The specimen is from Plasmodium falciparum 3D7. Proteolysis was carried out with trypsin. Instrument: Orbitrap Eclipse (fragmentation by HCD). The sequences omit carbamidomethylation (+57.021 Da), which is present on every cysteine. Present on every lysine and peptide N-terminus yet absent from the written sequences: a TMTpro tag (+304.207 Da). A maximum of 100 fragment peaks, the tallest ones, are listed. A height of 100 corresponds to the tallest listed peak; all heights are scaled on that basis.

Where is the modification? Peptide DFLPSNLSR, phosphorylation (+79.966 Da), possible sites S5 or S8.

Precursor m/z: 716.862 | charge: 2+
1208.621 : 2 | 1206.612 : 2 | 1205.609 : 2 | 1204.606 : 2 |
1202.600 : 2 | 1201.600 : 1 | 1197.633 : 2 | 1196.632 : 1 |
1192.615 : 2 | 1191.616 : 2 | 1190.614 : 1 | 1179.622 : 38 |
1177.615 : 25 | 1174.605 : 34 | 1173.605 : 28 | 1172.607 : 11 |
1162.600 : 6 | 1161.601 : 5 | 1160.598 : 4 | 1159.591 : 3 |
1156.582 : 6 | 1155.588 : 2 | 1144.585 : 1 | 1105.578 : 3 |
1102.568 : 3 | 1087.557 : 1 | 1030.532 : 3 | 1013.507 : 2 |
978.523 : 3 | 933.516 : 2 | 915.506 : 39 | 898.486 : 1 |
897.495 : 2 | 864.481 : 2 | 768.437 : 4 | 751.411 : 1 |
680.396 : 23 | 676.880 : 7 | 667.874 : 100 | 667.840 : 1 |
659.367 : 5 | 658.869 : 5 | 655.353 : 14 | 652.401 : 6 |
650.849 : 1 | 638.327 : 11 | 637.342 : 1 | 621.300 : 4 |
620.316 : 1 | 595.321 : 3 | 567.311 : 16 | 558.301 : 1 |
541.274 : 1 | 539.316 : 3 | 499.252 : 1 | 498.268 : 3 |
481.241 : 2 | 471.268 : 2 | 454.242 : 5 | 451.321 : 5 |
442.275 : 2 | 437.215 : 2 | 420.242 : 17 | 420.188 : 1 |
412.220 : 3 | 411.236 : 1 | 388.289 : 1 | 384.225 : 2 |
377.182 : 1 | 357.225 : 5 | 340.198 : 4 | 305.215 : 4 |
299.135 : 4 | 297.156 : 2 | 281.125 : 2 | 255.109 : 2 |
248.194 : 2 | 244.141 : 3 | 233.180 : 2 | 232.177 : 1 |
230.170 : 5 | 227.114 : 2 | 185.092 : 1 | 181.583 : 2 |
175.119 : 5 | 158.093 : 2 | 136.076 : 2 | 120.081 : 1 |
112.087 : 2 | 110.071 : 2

So it is S8: DFLPSNLS[Phospho]R. Fits S8, not S5: b5 at 864.481 and b6 at 978.523.

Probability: 99%
Peak labels: 175.119 is y1 | 420.242 is b1 | 567.311 is b2 | 680.396 is b3 | 864.481 is b5 | 978.523 is b6 | 158.093 is y1-17 | 244.141 is y2-98 | 357.225 is y3-98 | 471.268 is y4-98 | 558.301 is y5-98 | 655.353 is y6-98 | 768.437 is y7-98 | 915.506 is y8-98 | 539.316 is a2 | 652.401 is a3 | 667.874 is precursor-98^2 | 185.092 is internal-PS | 281.125 is internal-PSN-18 | 299.135 is internal-PSN | 412.220 is internal-LPSN | 112.087 is immonium R-17 | 120.081 is immonium F | 305.215 is intact tag